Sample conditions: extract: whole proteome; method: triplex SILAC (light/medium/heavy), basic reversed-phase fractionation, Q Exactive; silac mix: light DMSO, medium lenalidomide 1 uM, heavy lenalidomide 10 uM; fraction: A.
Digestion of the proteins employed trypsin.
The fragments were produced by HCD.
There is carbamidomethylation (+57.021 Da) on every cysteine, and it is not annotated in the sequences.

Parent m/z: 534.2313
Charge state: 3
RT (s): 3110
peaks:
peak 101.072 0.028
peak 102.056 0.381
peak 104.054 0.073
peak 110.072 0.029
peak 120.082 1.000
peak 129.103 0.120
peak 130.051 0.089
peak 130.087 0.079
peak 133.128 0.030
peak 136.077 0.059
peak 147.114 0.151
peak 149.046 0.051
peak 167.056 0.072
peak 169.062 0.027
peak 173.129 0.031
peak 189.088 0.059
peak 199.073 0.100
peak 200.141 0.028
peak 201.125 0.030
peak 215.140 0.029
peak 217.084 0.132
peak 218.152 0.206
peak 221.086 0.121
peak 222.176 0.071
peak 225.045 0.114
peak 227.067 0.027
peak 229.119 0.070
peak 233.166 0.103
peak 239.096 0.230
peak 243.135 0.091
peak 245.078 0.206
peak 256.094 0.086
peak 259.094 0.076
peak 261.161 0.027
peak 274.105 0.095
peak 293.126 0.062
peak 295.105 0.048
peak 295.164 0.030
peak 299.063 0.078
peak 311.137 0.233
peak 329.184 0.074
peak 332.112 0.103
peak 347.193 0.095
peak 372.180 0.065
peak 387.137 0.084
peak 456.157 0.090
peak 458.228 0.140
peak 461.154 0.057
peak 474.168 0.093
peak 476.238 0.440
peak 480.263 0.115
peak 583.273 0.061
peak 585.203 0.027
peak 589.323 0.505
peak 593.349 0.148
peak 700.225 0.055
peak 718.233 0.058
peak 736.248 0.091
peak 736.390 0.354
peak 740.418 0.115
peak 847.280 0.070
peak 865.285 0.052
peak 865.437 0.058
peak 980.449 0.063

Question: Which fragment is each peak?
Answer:
147.114,y1
218.152,y2
347.193,y3
476.238,y4
589.323,y5
295.164,y5²⁺
736.390,y6
865.437,y7
980.449,y8
274.105,b3
736.248,b7
865.285,b8
129.103,y1-H2O
130.087,y1-NH3
200.141,y2-H2O
201.125,y2-NH3
329.184,y3-H2O
458.228,y4-H2O
169.062,b2-H2O
256.094,b3-H2O
387.137,b4-H2O
474.168,b5-H2O
718.233,b7-H2O
847.280,b8-H2O
102.056,a1
189.088,internal-SE-CO
199.073,internal-SE-H2O
215.140,internal-IE-CO
217.084,internal-SE
227.067,internal-ED-H2O
233.166,internal-FI-CO
243.135,internal-IE
245.078,internal-ED
259.094,internal-EE
261.161,internal-FI
332.112,internal-SED
372.180,internal-IEE
461.154,internal-SEDE
104.054,immonium M
120.082,immonium F

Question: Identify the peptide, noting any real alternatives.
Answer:
1) EGSMSEDEFIEEAK, 99%

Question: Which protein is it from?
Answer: Tyrosine-protein kinase BTK (BTK, Q06187), residues 434 to 447.

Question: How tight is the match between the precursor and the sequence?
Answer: Calc. m/z 534.2276, error +6.9 ppm.

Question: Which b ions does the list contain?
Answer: b3, b7 and b8.